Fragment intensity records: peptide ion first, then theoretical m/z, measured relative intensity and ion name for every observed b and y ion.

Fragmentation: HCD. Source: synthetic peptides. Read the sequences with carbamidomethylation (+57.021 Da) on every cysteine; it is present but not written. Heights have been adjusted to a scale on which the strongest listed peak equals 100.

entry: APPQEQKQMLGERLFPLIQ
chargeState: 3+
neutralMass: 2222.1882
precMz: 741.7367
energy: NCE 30
msms:
  1185.699: 3.3  # y10
  1151.588: 2.2  # b10
  1072.615: 3.3  # y9
  1039.067: 34.4  # b18²⁺
  1038.504: 2.2  # b9
  1028.056: 8.9  # y17²⁺
  982.525: 100.0  # b17²⁺
  925.983: 10.0  # b16²⁺
  907.463: 2.2  # b8
  877.456: 58.9  # b15²⁺
  803.922: 10.0  # b14²⁺
  779.405: 5.6  # b7
  747.380: 3.3  # b13²⁺
  651.310: 5.6  # b6
  576.298: 4.4  # b10²⁺
  523.251: 6.7  # b5
  519.755: 1.1  # b9²⁺
  470.297: 10.0  # y4
  394.208: 4.4  # b4
  266.150: 2.2  # b3
  260.160: 23.3  # y2
  169.097: 30.0  # b2
  147.076: 63.3  # y1

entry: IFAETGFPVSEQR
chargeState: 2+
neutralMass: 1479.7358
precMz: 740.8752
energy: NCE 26
msms:
  1367.659: 2.0  # y12
  1220.591: 37.0  # y11
  1149.553: 20.0  # y10
  1020.511: 43.0  # y9
  962.498: 1.0  # b9
  919.463: 47.0  # y8
  863.430: 6.0  # b8
  862.442: 17.0  # y7
  766.377: 11.0  # b7
  715.373: 100.0  # y6
  684.333: 5.0  # y12²⁺
  619.309: 7.0  # b6
  618.321: 3.0  # y5
  610.799: 4.0  # y11²⁺
  575.280: 2.0  # y10²⁺
  562.287: 4.0  # b5
  519.252: 12.0  # y4
  510.759: 2.0  # y9²⁺
  461.239: 10.0  # b4
  432.220: 3.0  # y3
  358.190: 3.0  # y6²⁺
  332.197: 17.0  # b3
  303.178: 6.0  # y2
  261.160: 34.0  # b2
  175.119: 2.0  # y1

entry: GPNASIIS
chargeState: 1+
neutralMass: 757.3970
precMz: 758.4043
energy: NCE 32
msms:
  653.362: 28.4  # b7
  540.278: 82.4  # b6
  427.194: 62.2  # b5
  340.162: 100.0  # b4
  269.124: 52.7  # b3
  219.134: 12.2  # y2
  155.081: 12.2  # b2

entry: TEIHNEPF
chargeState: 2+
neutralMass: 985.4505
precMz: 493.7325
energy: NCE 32
msms:
  885.410: 1.0  # y7
  756.367: 7.0  # y6
  724.326: 56.0  # b6
  643.283: 6.0  # y5
  595.283: 27.0  # b5
  506.225: 2.0  # y4
  481.241: 19.0  # b4
  411.193: 5.0  # b7²⁺
  362.667: 8.0  # b6²⁺
  298.145: 4.0  # b5²⁺
  263.139: 100.0  # y2
  231.098: 27.0  # b2
  166.086: 7.0  # y1

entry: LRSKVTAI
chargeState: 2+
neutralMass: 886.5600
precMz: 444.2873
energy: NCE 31
msms:
  774.483: 27.5  # y7
  756.473: 45.0  # b7
  685.436: 45.0  # b6
  618.382: 2.5  # y6
  584.388: 100.0  # b5
  485.319: 62.5  # b4
  387.745: 67.5  # y7²⁺
  378.740: 77.5  # b7²⁺
  357.224: 10.0  # b3
  343.221: 40.0  # b6²⁺
  304.187: 10.0  # y3
  292.698: 17.5  # b5²⁺
  270.192: 15.0  # b2
  203.139: 75.0  # y2
  132.102: 57.5  # y1

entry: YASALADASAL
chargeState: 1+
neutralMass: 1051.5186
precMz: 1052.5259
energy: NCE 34
msms:
  850.394: 1.9  # b9
  763.362: 11.3  # b8
  692.325: 37.7  # b7
  577.298: 30.2  # b6
  547.272: 5.7  # y6
  506.261: 62.3  # b5
  393.177: 86.8  # b4
  361.208: 3.8  # y4
  322.140: 98.1  # b3
  290.171: 7.6  # y3
  235.108: 100.0  # b2
  203.139: 11.3  # y2
  132.102: 5.7  # y1

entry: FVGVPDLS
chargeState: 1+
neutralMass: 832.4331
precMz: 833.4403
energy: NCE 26
msms:
  728.398: 4.0  # b7
  587.304: 2.0  # y6
  530.282: 2.0  # y5
  431.214: 100.0  # y4
  403.234: 10.0  # b4
  304.166: 15.0  # b3
  247.144: 7.0  # b2
  219.134: 2.0  # y2